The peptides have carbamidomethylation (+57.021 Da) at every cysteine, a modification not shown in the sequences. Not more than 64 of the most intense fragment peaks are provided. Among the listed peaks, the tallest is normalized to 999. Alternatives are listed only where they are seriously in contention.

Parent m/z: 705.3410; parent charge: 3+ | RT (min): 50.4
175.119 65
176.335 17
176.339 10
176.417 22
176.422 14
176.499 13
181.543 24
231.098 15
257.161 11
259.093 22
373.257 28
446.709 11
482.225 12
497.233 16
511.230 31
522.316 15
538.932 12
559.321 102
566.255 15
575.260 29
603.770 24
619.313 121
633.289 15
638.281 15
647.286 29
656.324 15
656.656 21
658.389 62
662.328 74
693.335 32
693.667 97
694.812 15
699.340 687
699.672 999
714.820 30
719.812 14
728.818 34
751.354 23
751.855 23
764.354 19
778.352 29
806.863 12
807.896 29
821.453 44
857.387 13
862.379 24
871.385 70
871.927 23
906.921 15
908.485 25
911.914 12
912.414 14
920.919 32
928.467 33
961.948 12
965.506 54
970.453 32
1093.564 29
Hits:
- EELQLLQEQGSYVGEVVR, carrying a calcium ion in place of two protons (+37.947 Da) at an undetermined site | 0.90
Protein's organism: Homo sapiens | Observed mass: 2113.001 Da
Annotation:
175.119 65 "y1"
176.335 17 "?"
176.339 10 "?"
176.417 22 "?"
176.422 14 "?"
176.499 13 "?"
181.543 24 "?"
231.098 15 "a2"
257.161 11 "y2-NH3"
259.093 22 "b2"
373.257 28 "y3"
446.709 11 "?"
482.225 12 "b4-H2O"
497.233 16 "?"
511.230 31 "?"
522.316 15 "?"
538.932 12 "?"
559.321 102 "y5"
566.255 15 "?"
575.260 29 "?"
603.770 24 "?"
619.313 121 "y16^3"
633.289 15 "?"
638.281 15 "?"
647.286 29 "?"
656.324 15 "?"
656.656 21 "?"
658.389 62 "y6"
662.328 74 "y17^3"
693.335 32 "?"
693.667 97 "?"
694.812 15 "y12^2"
699.340 687 "prec-H2O^3"
699.672 999 "prec-NH3^3"
714.820 30 "?"
719.812 14 "?"
728.818 34 "?"
751.354 23 "y13^2"
751.855 23 "y13^2+i"
764.354 19 "?"
778.352 29 "?"
806.863 12 "?"
807.896 29 "y14^2"
821.453 44 "y7"
857.387 13 "?"
862.379 24 "?"
871.385 70 "?"
871.927 23 "y15^2"
906.921 15 "?"
908.485 25 "y8"
911.914 12 "?"
912.414 14 "?"
920.919 32 "?"
928.467 33 "y16^2"
961.948 12 "?"
965.506 54 "y9"
970.453 32 "?"
1093.564 29 "y10"

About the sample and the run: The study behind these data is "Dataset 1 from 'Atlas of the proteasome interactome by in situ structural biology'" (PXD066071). Source organism: Homo sapiens. Cells crosslinked with SDA and UV, streptavidin pull-down, TEV elution, digestion; peptides fractionated by size exclusion (Superdex 30) then SCX; Orbitrap Eclipse, BoxCar acquisition, optional FAIMS. Conditions of this sample: treatment: in situ SDA crosslinking with UV; fraction: SEC fraction 7. Digestion of the proteins employed trypsin. Spectra were acquired on Orbitrap Eclipse.